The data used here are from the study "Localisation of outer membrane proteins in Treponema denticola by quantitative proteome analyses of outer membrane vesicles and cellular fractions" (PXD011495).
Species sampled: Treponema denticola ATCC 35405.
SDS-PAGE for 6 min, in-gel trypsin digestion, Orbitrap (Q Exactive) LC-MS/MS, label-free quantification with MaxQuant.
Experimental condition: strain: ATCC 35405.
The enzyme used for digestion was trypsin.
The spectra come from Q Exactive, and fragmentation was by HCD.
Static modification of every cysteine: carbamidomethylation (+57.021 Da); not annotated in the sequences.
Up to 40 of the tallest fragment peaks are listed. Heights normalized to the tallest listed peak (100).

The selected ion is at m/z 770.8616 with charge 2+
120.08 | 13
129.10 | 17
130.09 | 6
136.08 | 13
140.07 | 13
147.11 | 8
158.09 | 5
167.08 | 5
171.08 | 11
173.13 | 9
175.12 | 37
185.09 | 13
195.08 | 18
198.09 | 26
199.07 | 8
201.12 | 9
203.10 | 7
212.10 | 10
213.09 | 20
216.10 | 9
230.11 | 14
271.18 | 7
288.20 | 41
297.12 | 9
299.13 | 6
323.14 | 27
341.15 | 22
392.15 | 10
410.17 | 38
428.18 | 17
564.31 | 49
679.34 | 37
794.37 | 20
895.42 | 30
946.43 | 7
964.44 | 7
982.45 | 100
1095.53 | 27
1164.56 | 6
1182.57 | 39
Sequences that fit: {"ETQSLSTDDFELR": "near certain, 99%"}
Modifications: none
Monoisotopic mass: 1539.7053 Da
Intensity explained: 73%
Bond coverage: 9 of 12
Protein: ParB family protein (TDE_0606, Q73Q38)
Residues: 241-253
Protein's organism: Treponema denticola
Observed mass: 1539.709 Da
Residues the ladder does not order: E1-Q3, F10-E11
Assignments:
175.12  y1
288.20  y2
564.31  y4
679.34  y5
794.37  y6
895.42  y7
982.45  y8
1095.53  y9
1182.57  y10
158.09  y1-NH3
271.18  y2-NH3
964.44  y8-H2O
1164.56  y10-H2O
213.09  b2-H2O
341.15  b3-H2O
428.18  b4-H2O
203.10  a2
173.13  internal-SL-CO
198.09  internal-QS-H2O
201.12  internal-SL
212.10  internal-TQ-H2O
216.10  internal-QS
230.11  internal-TQ
120.08  F immonium